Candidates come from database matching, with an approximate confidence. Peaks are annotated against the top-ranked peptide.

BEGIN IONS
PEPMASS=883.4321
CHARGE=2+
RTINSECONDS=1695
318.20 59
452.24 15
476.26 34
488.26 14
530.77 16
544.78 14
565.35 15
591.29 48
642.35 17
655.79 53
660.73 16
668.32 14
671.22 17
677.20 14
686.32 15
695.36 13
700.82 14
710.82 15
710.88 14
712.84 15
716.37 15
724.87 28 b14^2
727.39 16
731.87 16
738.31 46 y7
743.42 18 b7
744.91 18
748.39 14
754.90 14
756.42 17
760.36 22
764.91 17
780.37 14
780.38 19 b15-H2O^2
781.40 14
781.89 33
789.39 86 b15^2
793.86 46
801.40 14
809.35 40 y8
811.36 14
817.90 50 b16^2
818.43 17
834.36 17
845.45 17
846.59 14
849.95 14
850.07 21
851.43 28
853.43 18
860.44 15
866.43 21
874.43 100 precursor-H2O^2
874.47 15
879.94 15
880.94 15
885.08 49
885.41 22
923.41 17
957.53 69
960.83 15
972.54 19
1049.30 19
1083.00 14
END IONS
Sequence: LGESTVRTIAM(+15.99)DGTEGL 85%
PTMs: oxidation on M11; Chemical formula: C72H124N20O29S; Monoisotopic mass: 1764.8564 Da; Precursor mass error: -3.8 ppm; Bond coverage: 6 of 16; Source protein: ATP synthase F(1) complex subunit beta, mitochondrial (ATP5F1B, P06576); Protein positions: 103-119; Neutral mass: 1764.850 Da

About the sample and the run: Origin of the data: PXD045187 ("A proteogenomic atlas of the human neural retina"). Sample species: Homo sapiens. Experimental condition: material: neural retina; clinical group: healthy (no visual impairment). The sample was digested using chymotrypsin. Analysis was carried out on timsTOF Pro 2.